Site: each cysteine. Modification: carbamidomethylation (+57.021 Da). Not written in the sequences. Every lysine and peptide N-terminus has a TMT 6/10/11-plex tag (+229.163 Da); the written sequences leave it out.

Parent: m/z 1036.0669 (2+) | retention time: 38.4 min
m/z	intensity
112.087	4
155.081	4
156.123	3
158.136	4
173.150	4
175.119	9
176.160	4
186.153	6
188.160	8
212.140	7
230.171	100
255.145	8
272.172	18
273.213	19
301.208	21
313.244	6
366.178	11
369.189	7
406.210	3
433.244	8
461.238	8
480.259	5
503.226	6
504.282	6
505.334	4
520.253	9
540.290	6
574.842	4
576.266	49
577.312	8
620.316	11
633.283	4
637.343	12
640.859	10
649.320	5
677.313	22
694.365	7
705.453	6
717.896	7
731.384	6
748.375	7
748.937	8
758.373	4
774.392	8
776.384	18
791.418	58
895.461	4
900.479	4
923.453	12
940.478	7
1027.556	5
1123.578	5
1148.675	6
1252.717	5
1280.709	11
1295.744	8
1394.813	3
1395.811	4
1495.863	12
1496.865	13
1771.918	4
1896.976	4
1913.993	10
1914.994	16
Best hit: ACDTVFKPGPPGNPR - 99%
Modified residues: only the fixed ones | Molecular formula: C86[13C]8H149N23[15N]2O25S | Calculated monoisotopic mass: 2070.1086 Da | Share of listed intensity explained: 80% | Bond coverage: 12 of 14 | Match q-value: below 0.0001 | From protein: Titin (Ttn, A2ASS6) | Observed mass: 2070.119 Da
Annotation: 175.12 -> y1, 272.17 -> y2, 540.29 -> y5, 637.34 -> y6, 694.37 -> y7, 791.42 -> y8, 1148.68 -> y9, 574.84 -> y9++, 1295.74 -> y10, 1394.81 -> y11, 1495.86 -> y12, 301.21 -> b1, 461.24 -> b2, 576.27 -> b3, 677.31 -> b4, 776.38 -> b5, 923.45 -> b6, 1280.71 -> b7, 640.86 -> b7++, 717.90 -> b9++, 900.48 -> b13++, 255.15 -> y2-NH3, 369.19 -> y3-NH3, 620.32 -> y6-NH3, 774.39 -> y8-NH3, 758.37 -> b5-H2O, 273.21 -> a1, 433.24 -> a2, 649.32 -> a4, 895.46 -> a6, 1252.72 -> a7, 1027.56 -> parent-NH3++, 155.08 -> int(PG), 366.18 -> int(PPGN), 406.21 -> int(PGPPG), 505.33 -> int(FK), 520.25 -> int(PGPPGN), 705.45 -> int(TVFK), 112.09 -> immonium R-NH3, 230.17 -> tag ion, 1395.81 -> y11 isotope, 1496.87 -> y12 isotope

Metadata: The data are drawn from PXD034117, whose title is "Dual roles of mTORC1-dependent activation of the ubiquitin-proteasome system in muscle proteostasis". The sample under study is from Mus musculus. Experimental condition: material: skeletal muscle. Proteins were proteolysed with trypsin. Tandem mass spectra were obtained on Q Exactive HF.